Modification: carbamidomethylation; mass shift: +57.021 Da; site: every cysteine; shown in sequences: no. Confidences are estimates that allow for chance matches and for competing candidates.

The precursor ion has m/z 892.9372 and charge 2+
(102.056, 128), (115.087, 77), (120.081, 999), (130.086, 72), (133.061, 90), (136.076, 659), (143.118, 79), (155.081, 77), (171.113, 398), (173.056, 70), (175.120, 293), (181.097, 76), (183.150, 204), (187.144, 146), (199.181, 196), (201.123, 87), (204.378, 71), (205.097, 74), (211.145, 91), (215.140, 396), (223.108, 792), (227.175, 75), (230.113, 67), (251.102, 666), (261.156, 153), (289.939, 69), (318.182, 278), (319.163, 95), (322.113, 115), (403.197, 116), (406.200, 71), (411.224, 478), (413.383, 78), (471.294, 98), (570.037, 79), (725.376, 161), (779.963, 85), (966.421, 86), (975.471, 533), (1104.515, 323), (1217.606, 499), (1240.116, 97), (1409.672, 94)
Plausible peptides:
  SYLGFIESYTNVYTK (90%)
Modifications: none; Precursor mass error: -3.9 ppm; Share of listed intensity explained: 67%; Cleavages seen: 6 of 14; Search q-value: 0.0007; Organism: Trypanosoma brucei; Precursor neutral mass: 1783.860 Da; Order not fixed by the main ion series: S1-Y2, L3-F5, S8-Y9, T10-V12, Y13-K15
Ion assignments: 120.081 -> immonium F, 223.108 -> a2, 251.102 -> b2, 136.076 -> immonium Y, 975.471 -> y8, 1217.606 -> y10, 411.224 -> y3, 171.113 -> int LG, 1104.515 -> y9, 318.182 -> int LGF, 725.376 -> y6, 102.056 -> immonium E, 403.197 -> b4-H2O, 143.118 -> int LG-CO, 205.097 -> int GF, 130.086 -> y1-NH3

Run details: Taxonomy: Trypanosoma brucei. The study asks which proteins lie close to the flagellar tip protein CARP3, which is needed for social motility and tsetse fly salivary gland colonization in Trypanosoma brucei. Recorded for this sample: material: cells; time: bloodstream form. Peptides were produced with trypsin as the protease. The spectra were recorded on Q Exactive. Peaks come from MaxQuant's processed lists, in which most multiply charged fragments are given as 1+.